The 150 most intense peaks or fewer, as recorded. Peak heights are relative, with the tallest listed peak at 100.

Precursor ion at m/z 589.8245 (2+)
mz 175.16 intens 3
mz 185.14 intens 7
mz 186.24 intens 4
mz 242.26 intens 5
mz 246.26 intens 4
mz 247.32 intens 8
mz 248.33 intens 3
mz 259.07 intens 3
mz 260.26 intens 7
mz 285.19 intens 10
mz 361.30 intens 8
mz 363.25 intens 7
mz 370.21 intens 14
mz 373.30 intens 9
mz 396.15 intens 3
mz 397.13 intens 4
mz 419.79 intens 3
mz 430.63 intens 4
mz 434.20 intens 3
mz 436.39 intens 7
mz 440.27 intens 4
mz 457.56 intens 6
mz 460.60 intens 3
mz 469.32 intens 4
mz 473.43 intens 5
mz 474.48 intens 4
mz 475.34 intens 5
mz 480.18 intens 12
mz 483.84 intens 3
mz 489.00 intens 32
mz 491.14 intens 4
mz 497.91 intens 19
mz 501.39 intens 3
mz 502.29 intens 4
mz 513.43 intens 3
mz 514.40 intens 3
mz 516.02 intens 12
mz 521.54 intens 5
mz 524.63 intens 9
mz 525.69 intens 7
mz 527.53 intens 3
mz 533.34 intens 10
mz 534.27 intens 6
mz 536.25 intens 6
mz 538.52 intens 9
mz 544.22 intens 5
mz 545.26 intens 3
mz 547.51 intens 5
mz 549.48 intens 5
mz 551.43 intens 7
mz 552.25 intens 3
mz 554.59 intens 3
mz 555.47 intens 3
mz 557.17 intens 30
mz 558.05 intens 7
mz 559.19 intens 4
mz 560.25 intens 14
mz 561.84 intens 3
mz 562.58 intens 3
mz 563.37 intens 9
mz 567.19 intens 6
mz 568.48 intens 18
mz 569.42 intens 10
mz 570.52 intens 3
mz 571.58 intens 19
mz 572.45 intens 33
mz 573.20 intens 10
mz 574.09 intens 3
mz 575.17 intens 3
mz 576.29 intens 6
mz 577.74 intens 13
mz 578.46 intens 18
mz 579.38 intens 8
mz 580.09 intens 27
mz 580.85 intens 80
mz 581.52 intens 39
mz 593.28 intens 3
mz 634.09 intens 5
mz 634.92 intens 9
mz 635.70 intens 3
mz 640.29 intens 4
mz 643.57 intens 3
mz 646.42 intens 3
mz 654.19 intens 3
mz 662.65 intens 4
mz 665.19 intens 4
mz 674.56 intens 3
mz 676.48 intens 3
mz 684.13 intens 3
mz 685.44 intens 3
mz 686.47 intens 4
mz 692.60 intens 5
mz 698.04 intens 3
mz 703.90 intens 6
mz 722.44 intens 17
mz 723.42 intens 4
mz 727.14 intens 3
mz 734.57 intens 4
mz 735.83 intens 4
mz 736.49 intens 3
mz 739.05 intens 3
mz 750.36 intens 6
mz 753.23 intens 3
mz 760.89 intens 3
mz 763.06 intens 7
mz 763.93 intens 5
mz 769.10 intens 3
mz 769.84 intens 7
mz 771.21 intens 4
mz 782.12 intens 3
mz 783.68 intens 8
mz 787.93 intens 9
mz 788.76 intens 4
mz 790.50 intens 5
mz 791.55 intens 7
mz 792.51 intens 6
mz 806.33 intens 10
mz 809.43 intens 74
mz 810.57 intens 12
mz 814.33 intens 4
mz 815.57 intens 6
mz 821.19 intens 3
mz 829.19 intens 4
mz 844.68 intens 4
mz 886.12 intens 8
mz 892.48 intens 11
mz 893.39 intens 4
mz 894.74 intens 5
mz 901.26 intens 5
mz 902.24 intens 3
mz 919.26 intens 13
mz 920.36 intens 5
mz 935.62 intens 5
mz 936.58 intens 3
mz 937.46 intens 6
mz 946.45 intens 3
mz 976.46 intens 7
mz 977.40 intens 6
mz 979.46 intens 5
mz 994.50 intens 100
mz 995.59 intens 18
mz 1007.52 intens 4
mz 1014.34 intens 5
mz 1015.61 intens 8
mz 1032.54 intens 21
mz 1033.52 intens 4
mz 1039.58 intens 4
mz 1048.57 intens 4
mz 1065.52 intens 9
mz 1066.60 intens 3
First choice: LAGQSEGYLLK
Match confidence: 0.99
Modifications: none; Molecular formula: C53H87N13O17; Theoretical neutral mass: 1177.6343 Da; Error: +0.1 ppm
Ions assigned: {"994.50": "y9", "580.85": "parent-H2O 2+", "809.43": "y7", "1032.54": "b10", "497.91": "y9 2+", "995.59": "y9 M+1", "722.44": "y6", "370.21": "b4", "810.57": "y7 M+1", "806.33": "b8", "533.34": "y10 2+", "1065.52": "y10", "373.30": "y3", "185.14": "b2", "976.46": "y9-H2O", "260.26": "y2", "536.25": "y4", "937.46": "y8", "1033.52": "b10 M+1", "723.42": "y6 M+1", "1066.60": "y10 M+1"}

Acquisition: Species in the dataset: Bathymodiolus thermophilus and Bathymodiolus azoricus. Experimental condition: material: gill tissue. The proteins were cleaved with trypsin. Fragment m/z values are accurate only to about 0.5.